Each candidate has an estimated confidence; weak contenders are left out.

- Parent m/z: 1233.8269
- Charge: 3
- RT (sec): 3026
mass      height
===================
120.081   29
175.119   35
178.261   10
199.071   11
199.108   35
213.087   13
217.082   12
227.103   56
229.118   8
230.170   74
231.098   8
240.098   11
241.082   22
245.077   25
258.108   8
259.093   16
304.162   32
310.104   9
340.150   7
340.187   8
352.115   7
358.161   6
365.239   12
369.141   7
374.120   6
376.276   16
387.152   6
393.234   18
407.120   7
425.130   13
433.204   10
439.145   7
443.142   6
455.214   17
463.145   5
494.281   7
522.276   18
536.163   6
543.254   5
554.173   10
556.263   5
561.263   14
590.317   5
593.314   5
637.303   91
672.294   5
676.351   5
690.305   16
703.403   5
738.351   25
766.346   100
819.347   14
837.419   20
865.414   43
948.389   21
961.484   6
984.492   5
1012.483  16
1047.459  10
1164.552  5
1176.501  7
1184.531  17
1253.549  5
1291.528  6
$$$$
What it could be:
  [+229.1629]-YEDEVFGDS[+79.9663]EPELDEESEDEVEEEQEER [0.55]
  [+229.1629]-YEDEVFGDSEPELDEES[+79.9663]EDEVEEEQEER [0.45]
Positional isomers that this scan does not fully resolve.
Source protein: Ras GTPase-activating protein-binding protein 2 (G3BP2, Q9UN86) | Measured neutral mass: 3698.459 Da
Identified fragments (best match): 175.119 [y1] | 304.162 [y2] | 433.204 [y3] | 561.263 [y4] | 690.305 [y5] | 819.347 [y6] | 948.389 [y7] | 1047.459 [y8] | 1176.501 [y9] | 1291.528 [y10] | 393.234 [b1] | 522.276 [b2] | 637.303 [b3] | 766.346 [b4] | 865.414 [b5] | 1012.483 [b6] | 1184.531 [b8] | 543.254 [y4-H2O] | 672.294 [y5-H2O] | 1253.549 [b9-H3PO4] | 365.239 [a1] | 494.281 [a2] | 738.351 [a4] | 837.419 [a5] | 984.492 [a6] | 199.071 [int. ES-H2O] | 199.108 [int. EP-CO] | 217.082 [int. ES] | 227.103 [int. EP] | 229.118 [int. EV] | 231.098 [int. EE-CO] | 240.098 [int. EQ-H2O] | 241.082 [int. EE-H2O] | 245.077 [int. ED] | 258.108 [int. EQ] | 259.093 [int. EE] | 340.150 [int. ELD-H2O] | 340.187 [int. PEL] | 358.161 [int. ELD] | 369.141 [int. EEQ-H2O] | 374.120 [int. EDE] | 387.152 [int. EEQ] | 455.214 [int. PELD] | 120.081 [imm F] | 230.170 [cleaved tag]

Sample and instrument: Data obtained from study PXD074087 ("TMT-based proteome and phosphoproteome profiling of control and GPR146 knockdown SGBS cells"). Sample: Homo sapiens. The sample: strain: SGBS; material: preadipocyte cells; extract: TiO2-enriched phosphopeptides; multiplexed conditions: control and GPR146 knockdown, 3 replicates each. Proteolysis: trypsin. Note that the data were acquired on Orbitrap Fusion Lumos with HCD fragmentation.